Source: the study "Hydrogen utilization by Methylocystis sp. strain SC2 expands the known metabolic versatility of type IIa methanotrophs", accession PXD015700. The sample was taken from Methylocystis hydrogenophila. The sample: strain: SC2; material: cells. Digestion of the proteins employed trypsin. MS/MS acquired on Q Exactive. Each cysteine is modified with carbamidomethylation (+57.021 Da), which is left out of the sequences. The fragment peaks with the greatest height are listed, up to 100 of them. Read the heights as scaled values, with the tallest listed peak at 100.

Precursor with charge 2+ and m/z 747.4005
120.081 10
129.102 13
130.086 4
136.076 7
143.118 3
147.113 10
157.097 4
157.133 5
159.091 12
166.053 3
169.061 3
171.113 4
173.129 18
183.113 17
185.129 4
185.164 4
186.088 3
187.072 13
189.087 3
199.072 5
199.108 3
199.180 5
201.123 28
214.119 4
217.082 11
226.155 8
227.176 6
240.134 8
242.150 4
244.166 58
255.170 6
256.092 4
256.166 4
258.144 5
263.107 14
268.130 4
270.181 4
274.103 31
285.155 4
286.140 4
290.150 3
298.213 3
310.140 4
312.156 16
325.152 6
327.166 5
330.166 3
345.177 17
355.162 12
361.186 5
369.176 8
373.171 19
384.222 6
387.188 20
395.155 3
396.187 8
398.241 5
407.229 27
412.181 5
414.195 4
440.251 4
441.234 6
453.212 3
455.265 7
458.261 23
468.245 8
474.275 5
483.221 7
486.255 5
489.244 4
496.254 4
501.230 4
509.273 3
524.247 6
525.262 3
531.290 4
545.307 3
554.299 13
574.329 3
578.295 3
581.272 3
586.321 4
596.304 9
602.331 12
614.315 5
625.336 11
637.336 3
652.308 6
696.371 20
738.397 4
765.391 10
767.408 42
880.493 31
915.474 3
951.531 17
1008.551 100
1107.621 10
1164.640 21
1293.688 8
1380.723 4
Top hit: LSEGVGAIAAAFYPK, probability 0.99
Modified residues: none
Theoretical neutral mass: 1492.7926 Da
Explained intensity: 74%
Bonds covered: 14 of 14
Protein: Phosphoenolpyruvate synthase (LMG27198_00390, A0A9W6GPD8)
Protein positions: 568-582
Observed mass: 1492.786 Da
Assigned peaks: 120.08 -> Imm-F, 129.10 -> y1-H2O, 130.09 -> y1-NH3, 136.08 -> Imm-Y, 147.11 -> y1, 157.10 -> int. GV, 157.13 -> int. AI-CO, 169.06 -> int. EG-H2O, 173.13 -> a2, 183.11 -> b2-H2O, 185.13 -> int. AI, 187.07 -> int. EG, 189.09 -> int. SE-CO, 199.07 -> int. SE-H2O, 201.12 -> b2, 214.12 -> int. GVG, 217.08 -> int. SE, 226.16 -> y2-H2O, 242.15 -> int. GAI, 244.17 -> y2, 256.09 -> int. SEG-H2O, 256.17 -> int. AIA, 268.13 -> int. EGV-H2O, 274.10 -> int. SEG, 285.16 -> int. GVGA, 286.14 -> int. EGV, 290.15 -> int. AAF, 312.16 -> b3-H2O, 330.17 -> b3, 361.19 -> int. AAAF, 369.18 -> b4-H2O, 373.17 -> int. SEGV, 387.19 -> b4, 407.23 -> y3, 453.21 -> int. AAFY, 458.26 -> a5, 468.25 -> b5-H2O, 486.26 -> b5, 525.26 -> b6-H2O, 554.30 -> y4, 586.32 -> a7, 596.30 -> b7-H2O, 614.32 -> b7, 625.34 -> y5, 696.37 -> y6, 738.40 -> prec-H2O^2+, 767.41 -> y7, 880.49 -> y8, 951.53 -> y9, 1008.55 -> y10, 1107.62 -> y11, 1164.64 -> y12, 1293.69 -> y13, 1380.72 -> y14